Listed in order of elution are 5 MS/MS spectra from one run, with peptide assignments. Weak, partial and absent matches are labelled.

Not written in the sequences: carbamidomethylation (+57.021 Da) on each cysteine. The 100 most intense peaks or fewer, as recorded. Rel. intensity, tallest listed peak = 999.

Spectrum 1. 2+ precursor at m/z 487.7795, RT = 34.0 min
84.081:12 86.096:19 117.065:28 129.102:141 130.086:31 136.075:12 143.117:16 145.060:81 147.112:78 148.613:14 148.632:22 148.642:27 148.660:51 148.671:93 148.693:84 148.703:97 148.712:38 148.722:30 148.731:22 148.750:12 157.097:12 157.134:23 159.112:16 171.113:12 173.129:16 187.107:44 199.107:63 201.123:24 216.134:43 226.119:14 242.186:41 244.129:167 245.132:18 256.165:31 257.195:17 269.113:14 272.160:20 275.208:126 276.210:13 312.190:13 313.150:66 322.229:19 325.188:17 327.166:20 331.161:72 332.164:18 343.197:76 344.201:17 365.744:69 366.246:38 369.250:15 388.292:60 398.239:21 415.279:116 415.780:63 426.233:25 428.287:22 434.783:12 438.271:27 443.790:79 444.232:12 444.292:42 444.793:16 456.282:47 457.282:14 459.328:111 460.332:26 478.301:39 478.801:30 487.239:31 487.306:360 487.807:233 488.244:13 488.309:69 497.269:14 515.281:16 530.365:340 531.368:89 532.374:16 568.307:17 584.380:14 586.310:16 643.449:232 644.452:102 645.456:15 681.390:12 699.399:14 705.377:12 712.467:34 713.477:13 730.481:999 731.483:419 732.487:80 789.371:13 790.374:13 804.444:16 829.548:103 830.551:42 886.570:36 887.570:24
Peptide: no peptide assigned
Some peaks fit a peptide that may have been co-isolated: SGVSLAALKK [z=2] - b2 145.060, y1 147.112, b3 244.129, y2 275.208, b4 331.161, y3 388.292, y4 459.328, b6 515.281, y5 530.365, y6 643.449, b8 699.399, y7 730.481, y8 829.548, y9 886.570

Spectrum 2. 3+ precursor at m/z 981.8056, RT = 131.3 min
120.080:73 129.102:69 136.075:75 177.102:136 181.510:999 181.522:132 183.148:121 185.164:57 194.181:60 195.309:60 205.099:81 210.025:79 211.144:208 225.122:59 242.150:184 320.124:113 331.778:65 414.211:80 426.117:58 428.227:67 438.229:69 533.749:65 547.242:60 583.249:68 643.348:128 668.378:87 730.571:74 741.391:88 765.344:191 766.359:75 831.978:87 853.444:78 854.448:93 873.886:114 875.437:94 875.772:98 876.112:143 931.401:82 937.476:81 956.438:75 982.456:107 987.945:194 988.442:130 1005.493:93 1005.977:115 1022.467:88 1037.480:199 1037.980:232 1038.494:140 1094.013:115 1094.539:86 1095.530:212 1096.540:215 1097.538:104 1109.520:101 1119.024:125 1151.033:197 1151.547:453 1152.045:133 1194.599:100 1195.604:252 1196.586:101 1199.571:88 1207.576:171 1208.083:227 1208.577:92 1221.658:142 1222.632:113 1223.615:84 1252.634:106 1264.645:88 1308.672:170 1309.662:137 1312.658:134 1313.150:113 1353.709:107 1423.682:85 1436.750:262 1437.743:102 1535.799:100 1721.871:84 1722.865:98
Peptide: GFDPLLNLVLDGTIEYM(+15.99)RDPDDQYK
Confidence: fairly high, 90%
Mods: oxidation on M17; Error: -2.0 ppm
Assigned peaks:
F immonium 120.080
y1-H2O 129.102
Y immonium 136.075
a2 177.102
b2 205.099
b3 320.124
y3 438.229
y9-H2O(2+) 583.249
b6 643.348
y6 765.344
b8-NH3 853.444
y14(2+) 873.886
y22(3+) 875.437
y22(3+)+i 875.772
y22(3+)+2i 876.112
y15(2+) 931.401
y16(2+) 987.945
y16(2+)+i 988.442
y17(2+) 1037.480
y17(2+)+i 1037.980
y18(2+) 1094.013
y19(2+) 1151.033
y20(2+) 1207.576
y20(2+)+i 1208.083
y20(2+)+2i 1208.577
y22(2+) 1312.658
y22(2+)+i 1313.150

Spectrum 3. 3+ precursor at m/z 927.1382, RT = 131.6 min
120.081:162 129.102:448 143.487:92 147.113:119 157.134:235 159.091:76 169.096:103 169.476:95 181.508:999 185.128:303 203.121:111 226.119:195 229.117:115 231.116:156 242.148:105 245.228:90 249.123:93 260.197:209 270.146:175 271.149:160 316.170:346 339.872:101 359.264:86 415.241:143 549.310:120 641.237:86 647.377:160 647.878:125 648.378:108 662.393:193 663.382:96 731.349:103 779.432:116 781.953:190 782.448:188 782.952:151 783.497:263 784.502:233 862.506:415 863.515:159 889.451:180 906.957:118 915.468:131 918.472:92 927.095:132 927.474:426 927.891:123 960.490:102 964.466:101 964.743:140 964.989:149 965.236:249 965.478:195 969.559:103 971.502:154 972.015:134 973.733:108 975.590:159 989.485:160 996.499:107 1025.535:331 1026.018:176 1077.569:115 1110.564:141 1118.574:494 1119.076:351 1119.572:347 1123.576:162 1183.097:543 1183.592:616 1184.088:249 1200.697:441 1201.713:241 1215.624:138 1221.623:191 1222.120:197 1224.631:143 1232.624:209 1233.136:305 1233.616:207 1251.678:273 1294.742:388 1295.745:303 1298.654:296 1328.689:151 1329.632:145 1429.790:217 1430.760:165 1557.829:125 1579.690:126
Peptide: ALMVEWTDEFKNDPQLSLISAMIK
Confidence: high, 99%
Mods: none; Error: -1.6 ppm
Assigned peaks:
F immonium 120.081
y1-H2O 129.102
y1 147.113
a2 157.134
W immonium 159.091
b2 185.128
y2 260.197
b3 316.170
b4 415.241
y5 549.310
y6 662.393
y14(2+) 779.432
y8 862.506
y8+i 863.515
y9 975.590
y18(2+) 1025.535
y19(2+) 1118.574
y19(2+)+i 1119.076
y19(2+)+2i 1119.572
y20(2+) 1183.097
y20(2+)+i 1183.592
y20(2+)+2i 1184.088
y11 1200.697
y21(2+) 1232.624
y21(2+)+i 1233.136
y13 1429.790
b13 1579.690

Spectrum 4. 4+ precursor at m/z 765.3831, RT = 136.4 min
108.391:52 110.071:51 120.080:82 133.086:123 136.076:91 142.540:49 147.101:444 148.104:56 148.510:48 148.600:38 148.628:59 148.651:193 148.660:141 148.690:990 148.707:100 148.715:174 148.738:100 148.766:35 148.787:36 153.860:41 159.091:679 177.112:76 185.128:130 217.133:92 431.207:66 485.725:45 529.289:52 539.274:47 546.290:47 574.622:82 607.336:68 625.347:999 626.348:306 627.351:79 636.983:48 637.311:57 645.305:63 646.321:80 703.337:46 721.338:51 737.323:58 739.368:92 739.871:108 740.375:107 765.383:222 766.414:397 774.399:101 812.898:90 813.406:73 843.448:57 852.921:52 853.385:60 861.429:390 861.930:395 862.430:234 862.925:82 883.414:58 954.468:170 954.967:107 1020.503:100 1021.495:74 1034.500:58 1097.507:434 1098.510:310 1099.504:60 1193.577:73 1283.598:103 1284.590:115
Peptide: LAVFDLDYTLWPFWVDTHVDPPFHK
Confidence: fairly high, 90%
Mods: none; Error: -1.1 ppm
Assigned peaks:
H immonium 110.071
F immonium 120.080
Y immonium 136.076
W immonium 159.091
b2 185.128
internal WPF 431.207
y9(2+) 539.274
b5 546.290
y14(3+) 574.622
y5 625.347
y5+i 626.348
y5+2i 627.351
internal PFWVD 645.305
y11(2+) 646.321
y12(2+) 739.368
y12(2+)+i 739.871
y12(2+)+2i 740.375
prec(4+) 765.383
b7 774.399
y13(2+) 812.898
y13(2+)+i 813.406
y14-NH3(2+) 852.921
y14(2+) 861.429
y14(2+)+i 861.930
y14(2+)+2i 862.430
y14(2+)+3i 862.925
y15(2+) 954.468
y15(2+)+i 954.967
b9-H2O 1020.503

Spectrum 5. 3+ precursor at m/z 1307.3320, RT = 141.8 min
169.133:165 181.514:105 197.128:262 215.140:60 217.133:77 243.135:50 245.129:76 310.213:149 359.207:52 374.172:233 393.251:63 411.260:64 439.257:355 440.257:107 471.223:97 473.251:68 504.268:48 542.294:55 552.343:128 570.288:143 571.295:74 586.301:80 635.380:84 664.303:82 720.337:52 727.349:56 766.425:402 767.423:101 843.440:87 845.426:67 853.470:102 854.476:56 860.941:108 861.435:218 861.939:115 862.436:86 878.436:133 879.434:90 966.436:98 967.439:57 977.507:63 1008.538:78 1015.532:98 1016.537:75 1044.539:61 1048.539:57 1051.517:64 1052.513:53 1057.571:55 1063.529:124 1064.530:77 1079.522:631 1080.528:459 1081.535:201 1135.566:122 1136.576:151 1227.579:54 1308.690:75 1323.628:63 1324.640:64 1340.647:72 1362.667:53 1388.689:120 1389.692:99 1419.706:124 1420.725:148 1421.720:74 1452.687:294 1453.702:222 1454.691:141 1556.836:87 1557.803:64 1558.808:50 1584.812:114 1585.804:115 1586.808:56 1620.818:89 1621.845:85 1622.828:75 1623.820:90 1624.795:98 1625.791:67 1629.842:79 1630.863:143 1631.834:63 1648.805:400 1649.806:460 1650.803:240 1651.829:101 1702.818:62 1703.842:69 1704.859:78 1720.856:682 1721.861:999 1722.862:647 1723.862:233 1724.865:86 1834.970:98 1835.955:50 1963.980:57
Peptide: YGIRDDM(+15.99)VLPFEPVPVIEIPGFGNLSAVTICDELK
Confidence: fairly high, 90%
Mods: oxidation on M7; Error: -1.2 ppm
Assigned peaks:
internal VLP 310.213
internal PFE 374.172
internal PVPV 393.251
internal PVIE 439.257
internal PVIE+i 440.257
internal PFEP 471.223
b4-NH3 473.251
y4 504.268
internal PVIEI 552.343
internal PGFGNL 586.301
internal PVPVIE 635.380
y5 664.303
b6 720.337
y16(2+) 860.941
y7 878.436
y7+i 879.434
b8 966.436
b8+i 967.439
y8 977.507
y9 1048.539
b9 1079.522
b9+i 1080.528
b9+2i 1081.535
y10 1135.566
y21(2+) 1136.576
b11 1323.628
b11+i 1324.640
y12 1362.667
b12-CH4SO 1388.689
b12-CH4SO+i 1389.692
y13 1419.706
b12 1452.687
b12+i 1453.702
b14-CH4SO 1584.812
b14-CH4SO+i 1585.804
b14-CH4SO+2i 1586.808
a14 1620.818
y15 1623.820
b14 1648.805
y30-NH3(2+) 1649.806
y16-H2O 1702.818
y16-NH3 1703.842
y16-NH3+i 1704.859
y16 1720.856
y16+i 1721.861
y16+2i 1722.862
y16+3i 1723.862

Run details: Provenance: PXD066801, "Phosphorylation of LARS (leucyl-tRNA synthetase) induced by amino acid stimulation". The sample under study is from Homo sapiens. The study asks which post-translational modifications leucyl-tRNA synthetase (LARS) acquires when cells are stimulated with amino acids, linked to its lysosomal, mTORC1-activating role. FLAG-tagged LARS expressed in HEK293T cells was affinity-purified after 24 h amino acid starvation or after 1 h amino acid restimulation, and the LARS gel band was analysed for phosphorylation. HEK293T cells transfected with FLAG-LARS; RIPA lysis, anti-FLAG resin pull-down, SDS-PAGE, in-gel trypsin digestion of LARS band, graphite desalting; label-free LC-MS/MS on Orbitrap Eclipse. Proteolysis: trypsin. Recorded on Orbitrap Eclipse.